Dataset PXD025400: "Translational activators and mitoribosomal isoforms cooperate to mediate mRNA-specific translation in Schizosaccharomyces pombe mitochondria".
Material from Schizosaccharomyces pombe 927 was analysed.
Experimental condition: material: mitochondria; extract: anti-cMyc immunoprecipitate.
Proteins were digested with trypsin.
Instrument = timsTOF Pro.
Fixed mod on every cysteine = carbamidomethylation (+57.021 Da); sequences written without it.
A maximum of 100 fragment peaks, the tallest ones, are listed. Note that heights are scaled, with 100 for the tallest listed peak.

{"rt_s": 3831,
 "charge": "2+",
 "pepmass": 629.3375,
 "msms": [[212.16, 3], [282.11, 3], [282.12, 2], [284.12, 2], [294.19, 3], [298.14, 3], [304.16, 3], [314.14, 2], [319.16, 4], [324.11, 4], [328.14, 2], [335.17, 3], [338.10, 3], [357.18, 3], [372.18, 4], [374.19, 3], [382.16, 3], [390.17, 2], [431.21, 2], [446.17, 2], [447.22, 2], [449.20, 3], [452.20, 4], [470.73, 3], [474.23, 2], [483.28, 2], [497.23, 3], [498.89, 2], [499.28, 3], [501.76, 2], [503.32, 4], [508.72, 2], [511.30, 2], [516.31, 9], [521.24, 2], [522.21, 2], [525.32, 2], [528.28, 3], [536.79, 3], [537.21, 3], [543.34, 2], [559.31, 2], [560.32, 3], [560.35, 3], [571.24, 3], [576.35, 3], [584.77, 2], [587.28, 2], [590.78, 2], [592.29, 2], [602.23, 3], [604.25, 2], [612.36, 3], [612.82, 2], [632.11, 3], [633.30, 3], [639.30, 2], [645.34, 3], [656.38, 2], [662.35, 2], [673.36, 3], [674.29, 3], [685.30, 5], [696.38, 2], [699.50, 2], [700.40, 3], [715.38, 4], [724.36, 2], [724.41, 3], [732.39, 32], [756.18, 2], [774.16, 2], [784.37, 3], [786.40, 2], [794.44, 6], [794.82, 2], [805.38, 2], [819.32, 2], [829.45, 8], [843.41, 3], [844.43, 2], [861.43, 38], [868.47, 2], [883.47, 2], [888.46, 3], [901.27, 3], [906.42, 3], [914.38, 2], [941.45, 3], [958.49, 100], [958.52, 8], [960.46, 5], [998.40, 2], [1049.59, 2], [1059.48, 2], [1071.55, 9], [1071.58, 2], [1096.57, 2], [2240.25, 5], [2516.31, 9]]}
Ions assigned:
516.31,y4
732.39,y6 +SE
861.43,y7 +E
958.49,y8 +P
1071.58,y9 +L
499.28,y4-NH3
715.38,y6-NH3
843.41,y7-H2O
941.45,y8-NH3
470.73,y8-H2O 2+
724.36,b7-H2O
372.18,ELE internal
685.30,PESELE internal
Candidate peptides: {"SVLPESELEVR": "high"}
PTMs: none
Error: -0.6 ppm
From protein: DNA topoisomerase 1 (top1, P07799)
Residues: 697-707
Order not shown by the fragments: S1-V2, S6-E7, L8-R11